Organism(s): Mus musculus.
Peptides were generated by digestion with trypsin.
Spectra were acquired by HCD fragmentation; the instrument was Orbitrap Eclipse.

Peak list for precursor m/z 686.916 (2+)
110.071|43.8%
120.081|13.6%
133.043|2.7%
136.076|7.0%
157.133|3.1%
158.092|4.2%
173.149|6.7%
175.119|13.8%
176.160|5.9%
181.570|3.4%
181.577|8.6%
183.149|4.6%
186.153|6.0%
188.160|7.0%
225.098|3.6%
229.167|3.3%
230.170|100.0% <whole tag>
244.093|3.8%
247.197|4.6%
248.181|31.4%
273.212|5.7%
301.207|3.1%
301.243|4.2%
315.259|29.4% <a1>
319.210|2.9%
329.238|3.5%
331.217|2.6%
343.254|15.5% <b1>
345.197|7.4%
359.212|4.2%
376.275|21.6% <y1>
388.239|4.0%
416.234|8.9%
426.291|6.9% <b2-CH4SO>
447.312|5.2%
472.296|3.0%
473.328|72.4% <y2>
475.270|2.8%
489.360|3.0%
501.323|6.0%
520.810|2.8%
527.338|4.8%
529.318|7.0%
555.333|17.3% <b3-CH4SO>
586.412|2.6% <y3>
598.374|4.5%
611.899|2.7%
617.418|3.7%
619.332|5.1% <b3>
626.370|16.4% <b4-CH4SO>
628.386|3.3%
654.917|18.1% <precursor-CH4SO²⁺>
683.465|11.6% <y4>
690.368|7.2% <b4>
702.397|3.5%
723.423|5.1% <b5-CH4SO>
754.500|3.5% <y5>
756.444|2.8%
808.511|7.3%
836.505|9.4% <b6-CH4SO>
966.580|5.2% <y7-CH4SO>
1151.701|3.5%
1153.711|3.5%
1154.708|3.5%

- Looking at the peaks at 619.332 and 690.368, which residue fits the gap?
  Here the gap is 71.036, a match for alanine (A) with its residue mass of 71.037.

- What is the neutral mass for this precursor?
  1371.817 Da = 2 × (m/z − 1.00728).

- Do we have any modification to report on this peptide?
  Yes, list a TMT 6/10/11-plex tag on the N-terminus, oxidation on M2 and a TMT 6/10/11-plex tag on K8.

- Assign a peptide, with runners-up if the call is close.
  [+229.1629]-IM[+15.9949]EAPIPK[+229.1629]
P(correct): 0.98

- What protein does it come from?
  High mobility group nucleosome-binding domain-containing protein 5 (Hmgn5, Q9JL35), residues 84 to 91.

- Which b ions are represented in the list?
  b1, b3 and b4.

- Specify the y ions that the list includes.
  y1, y2, y3, y4 and y5.